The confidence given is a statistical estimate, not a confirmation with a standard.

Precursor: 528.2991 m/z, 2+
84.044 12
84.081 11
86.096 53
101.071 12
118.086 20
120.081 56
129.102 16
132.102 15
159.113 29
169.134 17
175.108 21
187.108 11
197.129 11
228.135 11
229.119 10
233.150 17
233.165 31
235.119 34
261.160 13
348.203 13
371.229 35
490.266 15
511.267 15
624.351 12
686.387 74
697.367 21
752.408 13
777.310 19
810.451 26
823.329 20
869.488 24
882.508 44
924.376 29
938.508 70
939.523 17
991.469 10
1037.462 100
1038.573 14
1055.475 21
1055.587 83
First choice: SVPHIYIQV [very strong]
Modifications: none | Chemical formula: C50H78N12O13 | Monoisotopic mass: 1054.5811 Da | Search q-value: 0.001 | Protein match: Exocyst complex component 6 (EXOC6, Q8TAG9) | Position in protein: 484-492
Peak assignments:
84.044 12 imm Q-17
84.081 11 ?
86.096 53 imm L/I
101.071 12 imm Q
118.086 20 y1
120.081 56 ?
129.102 16 ?
132.102 15 ?
159.113 29 a2
169.134 17 ?
175.108 21 ?
187.108 11 b2
197.129 11 ?
228.135 11 y2-18
229.119 10 y2-17
233.150 17 ?
233.165 31 ?
235.119 34 ?
261.160 13 ?
348.203 13 int(PHI)
371.229 35 ?
490.266 15 ?
511.267 15 int(PHIY)
624.351 12 int(PHIYI)
686.387 74 ?
697.367 21 b6
752.408 13 int(PHIYIQ)
777.310 19 ?
810.451 26 b7
823.329 20 ?
869.488 24 y7
882.508 44 ?
924.376 29 ?
938.508 70 b8
939.523 17 ?
991.469 10 ?
1037.462 100 ?
1038.573 14 ?
1055.475 21 ?
1055.587 83 precursor

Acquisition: Sample origin: Homo sapiens. Sample conditions: run type: fraction series; strain: SK-N-MC expressing HLA-A*02:01; material: cells; health: Ewing sarcoma; treatment: untreated; extract: HLA class I peptides (bb7.2 immunoprecipitation); fraction: 4. A protease was not used on the sample before the peptides were measured. The mass spectrometer was Orbitrap Fusion.